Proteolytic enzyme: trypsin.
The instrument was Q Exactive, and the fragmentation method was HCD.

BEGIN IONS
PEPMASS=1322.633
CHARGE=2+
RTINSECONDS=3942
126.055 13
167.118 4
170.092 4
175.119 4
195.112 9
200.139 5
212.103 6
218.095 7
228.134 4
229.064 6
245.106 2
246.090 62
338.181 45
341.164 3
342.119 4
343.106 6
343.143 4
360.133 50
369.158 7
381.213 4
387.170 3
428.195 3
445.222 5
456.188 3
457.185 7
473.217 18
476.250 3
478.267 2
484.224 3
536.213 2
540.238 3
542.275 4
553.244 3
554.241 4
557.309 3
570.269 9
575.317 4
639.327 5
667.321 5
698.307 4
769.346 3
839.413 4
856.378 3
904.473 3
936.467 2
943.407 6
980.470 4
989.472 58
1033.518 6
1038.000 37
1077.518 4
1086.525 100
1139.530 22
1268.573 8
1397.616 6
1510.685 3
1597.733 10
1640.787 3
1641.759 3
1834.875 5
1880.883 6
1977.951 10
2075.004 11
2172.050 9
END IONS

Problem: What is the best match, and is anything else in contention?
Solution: NMNLPPPPSVSIEEPVSSASASDYR (very strong, 99%)

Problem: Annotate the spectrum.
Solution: 1086.525 [y21²⁺], 246.090 [b2], 989.472 [y19²⁺], 360.133 [b3], 338.181 [y2], 1038.000 [y20²⁺], 1139.530 [y11], 473.217 [b4], 2075.004 [y20], 1977.951 [y19], 1597.733 [y15], 195.112 [int. PP], 2172.050 [y21], 570.269 [b5], 1268.573 [y12], 218.095 [a2], 1397.616 [y13], 1880.883 [y18], 229.064 [b2-NH3], 943.407 [y9], 343.106 [b3-NH3], 639.327 [a6], 200.139 [int. NL-CO], 667.321 [b6], 445.222 [a4], 167.118 [int. PP-CO], 175.119 [y1], 542.275 [a5], 342.119 [b3-H2O], 575.317 [int. PPPPSV], 228.134 [int. NL], 381.213 [int. PPSV], 980.470 [y19-H2O²⁺], 698.307 [y6], 1077.518 [y21-H2O²⁺], 856.378 [y8], 476.250 [int. PPPPS], 553.244 [b5-NH3], 456.188 [b4-NH3], 769.346 [y7], 540.238 [y4], 478.267 [int. PPPSV]

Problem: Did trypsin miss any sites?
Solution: There are none.

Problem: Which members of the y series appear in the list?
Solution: y1, y2, y4, y6, y7, y8, y9, y11, y12, y13, y15, y18, y19, y20 and y21.